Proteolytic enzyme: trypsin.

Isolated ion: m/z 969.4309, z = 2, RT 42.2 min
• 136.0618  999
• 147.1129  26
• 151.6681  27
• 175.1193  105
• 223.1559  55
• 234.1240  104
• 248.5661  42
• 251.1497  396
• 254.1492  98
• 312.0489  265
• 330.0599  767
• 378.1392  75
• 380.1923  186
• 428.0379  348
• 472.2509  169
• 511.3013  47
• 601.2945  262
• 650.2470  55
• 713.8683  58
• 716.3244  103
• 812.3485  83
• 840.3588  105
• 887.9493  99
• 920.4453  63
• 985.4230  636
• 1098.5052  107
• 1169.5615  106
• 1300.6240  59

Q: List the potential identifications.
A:
* LHEEEMALPGDDEPAER (prob. 0.99)

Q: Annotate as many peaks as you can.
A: y(1) 175.1193 | a(2) 223.1559 | b(2) 251.1497 | b(3) 380.1923 | y(4) 472.2509 | y(5) 601.2945 | y(6) 716.3244 | b(7) 840.3588 | y(9) 985.4230 | y(10) 1098.5052

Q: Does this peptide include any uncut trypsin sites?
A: Missed cleavages: none.